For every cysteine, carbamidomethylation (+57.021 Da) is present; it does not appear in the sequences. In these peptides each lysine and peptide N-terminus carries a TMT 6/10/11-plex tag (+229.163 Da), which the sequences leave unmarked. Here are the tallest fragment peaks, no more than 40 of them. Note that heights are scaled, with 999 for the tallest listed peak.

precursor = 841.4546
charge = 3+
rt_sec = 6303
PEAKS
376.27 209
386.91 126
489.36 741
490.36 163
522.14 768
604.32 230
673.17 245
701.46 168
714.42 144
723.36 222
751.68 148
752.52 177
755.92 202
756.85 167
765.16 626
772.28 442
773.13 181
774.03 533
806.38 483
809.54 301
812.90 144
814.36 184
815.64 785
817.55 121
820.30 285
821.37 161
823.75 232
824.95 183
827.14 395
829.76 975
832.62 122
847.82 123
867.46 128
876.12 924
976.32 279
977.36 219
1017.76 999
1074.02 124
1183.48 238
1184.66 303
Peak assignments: 376.27: y1; 489.36: y2; 604.32: y3; 772.28: y5; 386.91: y5^2; 829.76: y6; 976.32: y7; 522.14: b7^2; 673.17: b10^2; 723.36: b11^2; 774.03: b12^2; 847.82: b13^2; 876.12: b14^2; 1017.76: b17^2; 1074.02: b18^2; 714.42: b11-H2O^2; 490.36: y2 M+1; 773.13: y5 M+1; 977.36: y7 M+1
Peptide call: AVLREEDTSNTTFGPADLK
Posterior probability: 99%
Mods: only the fixed ones; Monoisotopic mass: 2521.3430 Da; Error: -0.4 ppm; Cleavages seen: 9 of 18; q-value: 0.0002; Protein match: Nucleosome-remodeling factor subunit BPTF (BPTF, Q12830)

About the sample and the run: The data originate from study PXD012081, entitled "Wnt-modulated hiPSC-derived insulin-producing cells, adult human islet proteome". Biological source: Homo sapiens. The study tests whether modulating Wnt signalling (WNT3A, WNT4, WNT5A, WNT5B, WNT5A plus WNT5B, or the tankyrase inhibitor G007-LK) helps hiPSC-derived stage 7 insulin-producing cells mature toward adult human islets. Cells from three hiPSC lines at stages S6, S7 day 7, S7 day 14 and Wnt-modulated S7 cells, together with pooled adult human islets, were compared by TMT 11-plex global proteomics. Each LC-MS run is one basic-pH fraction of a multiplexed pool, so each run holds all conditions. Digestion protease: trypsin. Acquisition: CID on Orbitrap Fusion. Fragment masses are of low resolution, good to about 0.5 m/z.